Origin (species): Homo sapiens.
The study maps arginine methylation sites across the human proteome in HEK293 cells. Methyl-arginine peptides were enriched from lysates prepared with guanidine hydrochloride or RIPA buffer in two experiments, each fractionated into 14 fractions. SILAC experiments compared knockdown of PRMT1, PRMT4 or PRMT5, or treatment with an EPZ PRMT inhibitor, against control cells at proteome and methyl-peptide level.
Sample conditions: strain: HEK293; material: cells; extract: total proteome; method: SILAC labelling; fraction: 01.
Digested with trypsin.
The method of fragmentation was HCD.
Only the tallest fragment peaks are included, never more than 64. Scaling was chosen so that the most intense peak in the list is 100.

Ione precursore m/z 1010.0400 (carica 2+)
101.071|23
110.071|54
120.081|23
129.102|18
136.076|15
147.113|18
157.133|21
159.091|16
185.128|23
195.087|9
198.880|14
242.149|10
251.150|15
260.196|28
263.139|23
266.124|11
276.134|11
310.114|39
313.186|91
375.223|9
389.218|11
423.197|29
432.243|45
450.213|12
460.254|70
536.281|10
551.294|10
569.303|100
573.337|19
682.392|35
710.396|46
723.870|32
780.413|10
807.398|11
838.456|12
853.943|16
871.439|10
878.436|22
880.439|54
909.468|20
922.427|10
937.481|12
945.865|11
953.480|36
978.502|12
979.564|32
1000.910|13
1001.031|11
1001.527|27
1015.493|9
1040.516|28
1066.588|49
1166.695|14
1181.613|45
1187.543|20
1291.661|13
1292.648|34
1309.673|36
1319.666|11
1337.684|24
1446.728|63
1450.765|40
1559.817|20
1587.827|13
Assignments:
147.113 y1 +K
260.196 y2 +I
375.223 y3 +D
432.243 y4 +G
569.303 y5 +H
682.392 y6 +I
979.564 y9 +PSL
1066.588 y10 +S
1181.613 y11 +D
1309.673 y12 +Q
1446.728 y13 +H
723.870 y13 2+
1559.817 y14 +L
780.413 y14 2+
853.943 y15 2+ +F
185.128 b2 +AI
313.186 b3 +Q
460.254 b4 +F
573.337 b5 +L
710.396 b6 +H
838.456 b7 +Q
953.480 b8 +D
1040.516 b9 +S
1337.684 b12 +PSL
1450.765 b13 +I
1587.827 b14 +H
880.439 b16 2+ +GD
129.102 y1-H2O
551.294 y5-H2O
1291.661 y12-H2O
1292.648 y12-NH3
909.468 y16-NH3 2+
1319.666 b12-H2O
871.439 b16-H2O 2+
157.133 a2
1001.031 parent-H2O 2+
1001.527 parent-NH3 2+
195.087 int(HG)
242.149 int(IQ)
251.150 int(LH)
266.124 int(HQ)
276.134 int(QF)
310.114 int(HGD)
389.218 int(IQF)
423.197 int(IHGD)
101.071 imm Q
110.071 imm H
120.081 imm F
Proposed peptides:
#1 AIQFLHQDSPSLIHGDIK (confidence 90%)
Calculated monoisotopic mass: 2018.0585 Da
Mass error: +3.4 ppm
Share of listed intensity explained: 86%
Backbone bonds with an ion: 14 of 17
Protein's organism: Homo sapiens
Observed mass: 2018.065 Da